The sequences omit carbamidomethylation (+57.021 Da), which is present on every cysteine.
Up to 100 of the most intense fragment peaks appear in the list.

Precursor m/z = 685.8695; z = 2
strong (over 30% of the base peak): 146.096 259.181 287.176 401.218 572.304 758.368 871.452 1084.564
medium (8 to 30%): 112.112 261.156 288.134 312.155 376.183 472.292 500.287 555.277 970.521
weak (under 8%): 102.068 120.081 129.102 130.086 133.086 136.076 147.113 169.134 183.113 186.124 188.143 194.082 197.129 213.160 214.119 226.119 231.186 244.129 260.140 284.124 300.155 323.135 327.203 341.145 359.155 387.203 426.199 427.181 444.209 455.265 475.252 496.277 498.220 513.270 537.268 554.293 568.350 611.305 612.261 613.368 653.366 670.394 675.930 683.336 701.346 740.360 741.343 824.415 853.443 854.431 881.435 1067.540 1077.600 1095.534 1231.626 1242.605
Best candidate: (+26)-IFNVLGEPVDNK [90%]
PTMs: an acetaldehyde adduct on the N-terminus; Calculated monoisotopic mass: 1369.7242 Da; Precursor mass error: +0.2 ppm; Share of listed intensity explained: 85%; Cleavages seen: 11 of 11; Precursor neutral mass: 1369.724 Da
Fragment annotation: 401.218 -> b3+, 259.181 -> a2+, 572.304 -> y5+, 758.368 -> y7+, 287.176 -> b2+, 871.452 -> y8+, 1084.564 -> y10+, 500.287 -> b4+, 261.156 -> y2+, 472.292 -> a4+, 376.183 -> y3+, 970.521 -> y9+, 112.112 -> a1+, 555.277 -> y5-NH3+, 312.155 -> internal PVD, 129.102 -> y1-H2O+, 701.346 -> y6+, 554.293 -> y5-H2O+, 186.124 -> internal NV-CO, 147.113 -> y1+, 120.081 -> imm F, 683.336 -> y6-H2O+, 1067.540 -> y10-NH3+, 426.199 -> internal PVDN, 169.134 -> internal PV-CO, 197.129 -> internal PV, 214.119 -> internal NV, 327.203 -> internal NVL, 613.368 -> b5+, 359.155 -> y3-NH3+, 670.394 -> b6+, 300.155 -> internal LGE, 853.443 -> y8-H2O+, 244.129 -> y2-NH3+, 854.431 -> y8-NH3+, 284.124 -> internal GEP, 740.360 -> y7-H2O+, 130.086 -> y1-NH3+, 741.343 -> y7-NH3+, 213.160 -> internal VL, 653.366 -> b6-NH3+, 475.252 -> y4+, 1231.626 -> y11+

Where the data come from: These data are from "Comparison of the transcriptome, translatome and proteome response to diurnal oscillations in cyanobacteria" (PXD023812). organism=Synechocystis sp. PCC 6803 substr. GT-I. Enzyme: trypsin. The fragmentation method was HCD, and the measurements were made on Q Exactive HF.